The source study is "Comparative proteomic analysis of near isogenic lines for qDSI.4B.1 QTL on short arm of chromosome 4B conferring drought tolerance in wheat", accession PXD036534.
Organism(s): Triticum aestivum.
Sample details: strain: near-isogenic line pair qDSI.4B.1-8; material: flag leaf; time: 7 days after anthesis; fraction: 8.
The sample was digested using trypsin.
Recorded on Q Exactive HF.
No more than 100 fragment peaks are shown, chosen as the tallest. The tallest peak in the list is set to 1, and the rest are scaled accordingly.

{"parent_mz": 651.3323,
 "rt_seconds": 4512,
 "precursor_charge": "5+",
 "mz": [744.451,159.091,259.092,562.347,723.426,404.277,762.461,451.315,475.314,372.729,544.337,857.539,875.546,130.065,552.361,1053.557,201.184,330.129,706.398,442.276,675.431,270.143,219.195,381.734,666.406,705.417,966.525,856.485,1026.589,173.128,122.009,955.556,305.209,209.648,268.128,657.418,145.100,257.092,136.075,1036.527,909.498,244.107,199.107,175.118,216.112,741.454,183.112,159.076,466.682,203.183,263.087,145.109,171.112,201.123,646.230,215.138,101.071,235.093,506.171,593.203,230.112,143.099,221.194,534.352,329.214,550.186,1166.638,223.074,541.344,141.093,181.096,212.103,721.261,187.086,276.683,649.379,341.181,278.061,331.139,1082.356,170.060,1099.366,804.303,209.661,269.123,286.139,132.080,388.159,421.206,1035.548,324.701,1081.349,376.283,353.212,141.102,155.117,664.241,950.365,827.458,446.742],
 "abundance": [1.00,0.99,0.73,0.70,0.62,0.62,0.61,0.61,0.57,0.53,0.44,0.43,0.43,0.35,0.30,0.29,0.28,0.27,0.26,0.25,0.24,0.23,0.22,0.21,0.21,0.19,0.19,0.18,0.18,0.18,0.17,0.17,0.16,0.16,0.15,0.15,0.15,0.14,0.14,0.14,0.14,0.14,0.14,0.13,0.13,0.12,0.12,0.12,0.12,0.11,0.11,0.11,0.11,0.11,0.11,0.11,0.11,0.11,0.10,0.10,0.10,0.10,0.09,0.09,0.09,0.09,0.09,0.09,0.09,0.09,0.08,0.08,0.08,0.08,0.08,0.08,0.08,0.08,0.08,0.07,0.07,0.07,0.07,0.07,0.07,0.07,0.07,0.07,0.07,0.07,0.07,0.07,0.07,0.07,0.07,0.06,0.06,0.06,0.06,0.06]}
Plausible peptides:
1. [iTRAQ8plex]-VASISLPTSC[Methylthio]ASAGTQC[Methylthio]LISGWGNTK[iTRAQ8plex] - secure, 99%
Mods: an iTRAQ 8-plex tag on the N-terminus, methylthio (MMTS) blocking on C10, methylthio (MMTS) blocking on C17 and an iTRAQ 8-plex tag on K26
Monoisotopic mass: 3251.6272 Da
Precursor mass error: -0.6 ppm
Share of listed intensity explained: 64%
Cleavages seen: 14 of 25
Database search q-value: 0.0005
Protein match: Serine protease 1 (PRSS1, P00760)
Protein's organism: Bos taurus
Order taken from the database: P7-L18
Interpreted peaks: {"451.315": "y1 +K[iTRAQ8plex]", "552.361": "y2 +T", "276.683": "y2(2+)", "666.406": "y3 +N", "723.426": "y4 +G", "909.498": "y5 +W", "966.525": "y6 +G", "1053.557": "y7 +S", "1166.638": "y8 +I", "404.277": "b1 +[iTRAQ8plex]-V", "475.314": "b2 +A", "562.347": "b3 +S", "675.431": "b4 +I", "762.461": "b5 +S", "875.546": "b6 +L", "649.379": "y3-17", "324.701": "y3-18(2+)", "705.417": "y4-18", "706.398": "y4-17", "353.212": "y4-18(2+)", "446.742": "y5-17(2+)", "1035.548": "y7-18", "1036.527": "y7-17", "544.337": "b3-18", "657.418": "b4-18", "744.451": "b5-18", "857.539": "b6-18", "376.283": "a1", "534.352": "a3", "159.076": "int AS", "171.112": "int PT-28", "173.128": "int SI-28", "181.096": "int PT-18", "183.112": "int SI-18", "199.107": "int PT", "201.123": "int SI", "212.103": "int TQ-18", "216.112": "int GW-28", "230.112": "int TQ", "235.093": "int C[Methylthio]L-28", "244.107": "int GW", "263.087": "int C[Methylthio]L", "268.128": "int PTS-18", "278.061": "int QC[Methylthio]", "286.139": "int PTS", "331.139": "int SGW", "388.159": "int SGWG", "506.171": "int PTSC[Methylthio]A", "593.203": "int PTSC[Methylthio]AS", "101.071": "Imm-Q", "159.091": "Imm-W", "305.209": "cleaved tag"}